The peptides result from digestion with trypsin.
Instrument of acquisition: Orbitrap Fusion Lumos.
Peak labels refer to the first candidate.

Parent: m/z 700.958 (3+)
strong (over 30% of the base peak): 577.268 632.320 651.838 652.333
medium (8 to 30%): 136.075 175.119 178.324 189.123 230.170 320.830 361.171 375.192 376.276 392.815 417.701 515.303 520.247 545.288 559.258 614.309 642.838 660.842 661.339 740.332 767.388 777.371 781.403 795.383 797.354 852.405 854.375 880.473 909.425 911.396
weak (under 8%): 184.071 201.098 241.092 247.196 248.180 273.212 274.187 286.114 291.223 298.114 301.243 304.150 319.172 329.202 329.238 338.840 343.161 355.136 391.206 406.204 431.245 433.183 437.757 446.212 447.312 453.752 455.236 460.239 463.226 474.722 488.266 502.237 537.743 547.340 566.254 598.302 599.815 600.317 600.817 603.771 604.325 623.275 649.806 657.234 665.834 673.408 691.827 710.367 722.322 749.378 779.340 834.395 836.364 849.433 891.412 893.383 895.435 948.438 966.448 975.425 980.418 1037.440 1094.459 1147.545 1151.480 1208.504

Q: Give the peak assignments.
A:
  175.119 y1
  319.172 y3
  406.204 y4
  463.226 y5
  520.247 y6
  577.268 y7
  740.332 y8
  797.354 y9
  854.375 y10
  911.396 y11
  431.245 b3
  488.266 b4
  545.288 b5
  632.320 b6
  795.383 b7
  852.405 b8
  909.425 b9
  966.448 b10
  502.237 y6-H2O
  559.258 y7-H2O
  722.322 y8-H2O
  779.340 y9-H2O
  836.364 y10-H2O
  893.383 y11-H2O
  980.418 y12-H3PO4
  1037.440 y13-H3PO4
  1094.459 y14-H3PO4
  1151.480 y15-H3PO4
  1208.504 y16-H3PO4
  614.309 b6-H2O
  777.371 b7-H2O
  834.395 b8-H2O
  891.412 b9-H2O
  948.438 b10-H2O
  604.325 a6
  767.388 a7
  136.075 imm. Y
  230.170 intact tag

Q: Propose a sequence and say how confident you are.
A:
1. (+229.16)-GGSGGSYGGGGS(+79.97)GGGYGGGSGSR | 0.99

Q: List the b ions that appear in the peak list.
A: b3, b4, b5, b6, b7, b8, b9 and b10.

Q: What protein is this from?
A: Keratin, type I cytoskeletal 9 (KRT9, P35527, Homo sapiens), residues 491 to 513.

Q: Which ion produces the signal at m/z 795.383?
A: m/z 795.383 is due to b7, that is, the first 7 residues (GGSGGSY), charge 1+.